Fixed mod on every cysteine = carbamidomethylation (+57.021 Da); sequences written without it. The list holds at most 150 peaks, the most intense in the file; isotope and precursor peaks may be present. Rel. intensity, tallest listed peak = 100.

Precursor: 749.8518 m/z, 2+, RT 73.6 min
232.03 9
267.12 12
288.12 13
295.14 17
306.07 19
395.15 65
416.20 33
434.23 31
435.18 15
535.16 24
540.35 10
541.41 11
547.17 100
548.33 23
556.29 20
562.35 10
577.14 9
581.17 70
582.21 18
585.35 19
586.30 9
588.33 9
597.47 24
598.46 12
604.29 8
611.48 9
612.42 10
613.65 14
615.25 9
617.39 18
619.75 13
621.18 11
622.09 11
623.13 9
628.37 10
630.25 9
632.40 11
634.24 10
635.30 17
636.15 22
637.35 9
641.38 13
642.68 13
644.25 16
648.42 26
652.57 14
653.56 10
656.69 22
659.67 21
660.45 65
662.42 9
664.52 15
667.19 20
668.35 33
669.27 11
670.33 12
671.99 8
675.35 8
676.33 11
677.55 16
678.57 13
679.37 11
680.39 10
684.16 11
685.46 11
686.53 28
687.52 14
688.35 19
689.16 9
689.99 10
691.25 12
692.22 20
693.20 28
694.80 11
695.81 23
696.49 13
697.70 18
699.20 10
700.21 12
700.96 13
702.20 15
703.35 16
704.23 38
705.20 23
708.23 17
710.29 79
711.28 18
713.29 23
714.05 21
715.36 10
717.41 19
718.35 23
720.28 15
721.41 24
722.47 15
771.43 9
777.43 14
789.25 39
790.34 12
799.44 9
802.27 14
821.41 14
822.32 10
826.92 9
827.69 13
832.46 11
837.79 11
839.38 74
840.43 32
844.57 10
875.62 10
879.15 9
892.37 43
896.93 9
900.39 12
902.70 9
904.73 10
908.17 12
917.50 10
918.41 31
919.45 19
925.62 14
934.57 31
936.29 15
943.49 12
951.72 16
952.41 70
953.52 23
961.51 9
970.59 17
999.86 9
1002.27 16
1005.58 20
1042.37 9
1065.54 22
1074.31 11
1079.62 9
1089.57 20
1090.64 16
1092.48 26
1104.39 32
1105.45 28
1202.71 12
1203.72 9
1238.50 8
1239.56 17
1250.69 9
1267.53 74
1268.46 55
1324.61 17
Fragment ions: 232.03 is y2, 395.15 is y3, 581.17 is y4, 710.29 is y5, 839.38 is y6, 952.41 is y7, 1065.54 is y8, 306.07 is b2, 434.23 is b3, 547.17 is b4, 789.25 is b6, 918.41 is b7, 1104.39 is b8, 1267.53 is b9, 1324.61 is b10, 288.12 is b2-H2O, 416.20 is b3-H2O, 900.39 is b7-H2O, 548.33 is b4+i, 582.21 is y4+i, 711.28 is y5+i, 790.34 is b6+i, 840.43 is y6+i, 919.45 is b7+i, 953.52 is y7+i, 1105.45 is b8+i, 1268.46 is b9+i
Ranked matches:
  (fo)-NYQILEEWYGR (prob. 0.90)
Modified residues: formylation on the N-terminus
Molecular formula: C69H95N17O21
Precursor mass error: +0.1 ppm
Backbone bonds with an ion: 9 of 10
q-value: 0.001
Neutral mass: 1497.689 Da
Order not fixed by the main ion series: N1-Y2

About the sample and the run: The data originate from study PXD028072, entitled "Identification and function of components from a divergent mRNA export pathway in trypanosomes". The sample originates from Trypanosoma cruzi Dm28c. The sample: strain: Dm28c; genotype: wild type. Digestion enzyme: trypsin. MS/MS acquired on LTQ Orbitrap XL ETD. Fragment m/z values are accurate only to about 0.5.